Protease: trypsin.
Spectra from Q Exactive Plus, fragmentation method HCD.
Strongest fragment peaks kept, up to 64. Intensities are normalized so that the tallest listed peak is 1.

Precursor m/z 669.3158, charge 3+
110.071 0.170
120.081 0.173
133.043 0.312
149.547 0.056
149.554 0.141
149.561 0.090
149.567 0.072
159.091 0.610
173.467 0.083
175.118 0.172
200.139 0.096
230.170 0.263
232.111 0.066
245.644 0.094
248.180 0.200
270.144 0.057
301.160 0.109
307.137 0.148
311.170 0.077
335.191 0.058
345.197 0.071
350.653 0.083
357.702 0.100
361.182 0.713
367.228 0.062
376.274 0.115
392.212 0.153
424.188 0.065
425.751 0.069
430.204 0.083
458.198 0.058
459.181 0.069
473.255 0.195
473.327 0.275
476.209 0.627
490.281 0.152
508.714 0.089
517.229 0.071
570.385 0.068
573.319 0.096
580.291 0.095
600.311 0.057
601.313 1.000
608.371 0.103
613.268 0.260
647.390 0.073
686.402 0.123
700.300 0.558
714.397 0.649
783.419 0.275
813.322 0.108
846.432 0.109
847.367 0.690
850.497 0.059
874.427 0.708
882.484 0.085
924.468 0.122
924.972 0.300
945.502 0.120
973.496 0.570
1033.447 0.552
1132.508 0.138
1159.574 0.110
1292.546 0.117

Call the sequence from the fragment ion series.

The precursor at m/z 669.3158, charge 3+, has a neutral mass of 2004.926 Da.

y ladder from the C-terminus, baseline water + proton = 19.018:
y1 175.118: +156.100 = R
y? 361.182: +186.064 = perhaps W, or A + D, or E + G (order unknown)
y? 476.209: +115.027 = possibly D
y? 613.268: +137.059 = H
y? 700.300: +87.032 = S
y? 847.367: +147.067 = F
y? 1033.447: +186.080 = W
y? 1132.508: +99.061 = V
y? 1292.546: +160.038 = C(+57.02)
From: last y ion; to: whole peptide (MH+); difference: 713.39 = a stretch of undetermined residues

b fragments, read from the N-terminus, starting with one proton (1.007):
b1 345.197: +344.190 = D with the terminal +229.16
b2 473.255: +128.058 = Q
b3 601.313: +128.058 = Q
b4 714.397: +113.084 = L/I
b5 874.427: +160.030 = C(+57.02)
b6 973.496: +99.069 = V
b7 1159.574: +186.078 = W

Partial sequence: (+229.16)-DQQLC(+57.02)VWFSH[gap 115.027][gap 186.064]R. Any L could be I.

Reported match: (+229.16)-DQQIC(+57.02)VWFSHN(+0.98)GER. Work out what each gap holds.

Gap 115.027 -> N(+0.98) (115.027)
Gap 186.064 -> GE (186.064)
Calculated mass 2004.931 Da; observed 2004.926 Da.

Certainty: 0.99
Marked peaks:
m/z 601.313: b3
m/z 361.182: y3
m/z 874.427: b5
m/z 847.367: y7
m/z 714.397: b4
m/z 476.209: y4
m/z 159.091: imm W
m/z 973.496: b6
m/z 700.300: y6
m/z 1033.447: y8
m/z 133.043: imm C(cam)
m/z 230.170: tag ion
m/z 613.268: y5
m/z 473.255: b2
m/z 120.081: imm F
m/z 175.118: y1
m/z 110.071: imm H
m/z 307.137: y5^2
m/z 1132.508: y9
m/z 686.402: a4
m/z 945.502: a6
m/z 1292.546: y10
m/z 1159.574: b7
m/z 846.432: a5
m/z 573.319: a3
m/z 508.714: y8-NH3^2
m/z 350.653: y6^2
m/z 345.197: b1
m/z 517.229: y8^2
m/z 459.181: y4-NH3
m/z 424.188: y7^2
m/z 458.198: y4-H2O